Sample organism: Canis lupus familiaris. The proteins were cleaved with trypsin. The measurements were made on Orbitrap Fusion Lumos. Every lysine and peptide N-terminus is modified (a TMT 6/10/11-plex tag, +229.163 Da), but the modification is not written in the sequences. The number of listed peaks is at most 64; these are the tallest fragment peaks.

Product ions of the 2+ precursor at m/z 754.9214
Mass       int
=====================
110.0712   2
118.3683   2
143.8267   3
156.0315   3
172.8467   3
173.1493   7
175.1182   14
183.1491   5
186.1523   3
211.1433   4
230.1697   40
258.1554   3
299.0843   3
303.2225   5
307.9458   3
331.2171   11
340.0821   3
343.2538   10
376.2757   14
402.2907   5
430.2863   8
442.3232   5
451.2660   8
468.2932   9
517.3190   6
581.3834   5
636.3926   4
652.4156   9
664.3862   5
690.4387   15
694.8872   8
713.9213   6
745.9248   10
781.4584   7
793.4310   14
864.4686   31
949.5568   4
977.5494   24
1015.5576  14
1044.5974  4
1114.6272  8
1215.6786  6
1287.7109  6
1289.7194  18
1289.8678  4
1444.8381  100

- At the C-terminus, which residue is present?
  Arginine, i.e. R.

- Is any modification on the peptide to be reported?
  Modified: yes (oxidation on M10).

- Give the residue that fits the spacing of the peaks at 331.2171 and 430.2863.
  Here the gap is 99.0692, a match for valine (V) with its residue mass of 99.0684.

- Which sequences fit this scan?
  TVSFEALPIM(ox)R
Posterior probability: 0.99

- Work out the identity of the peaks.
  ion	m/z
intact tag	230.1697
b6	864.4686
b7	977.5494
b5	793.4310
y1	175.1182
y9-CH4SO	1015.5576
b1	331.2171
precursor-H2O^2	745.9248
y4-CH4SO	468.2932
y6-CH4SO	652.4156
y10-CH4SO	1114.6272
b2	430.2863
y7-CH4SO	781.4584
b3	517.3190
a1	303.2225
a2	402.2907
b4	664.3862
a7	949.5568
a4	636.3926
y2-CH4SO	258.1554

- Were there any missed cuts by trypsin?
  Missed sites: 0.

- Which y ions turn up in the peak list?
  y1.

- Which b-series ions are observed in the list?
  b1, b2, b3, b4, b5, b6 and b7.

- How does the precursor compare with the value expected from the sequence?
  Since the calculated m/z is 754.9208, the error works out to +0.7 ppm.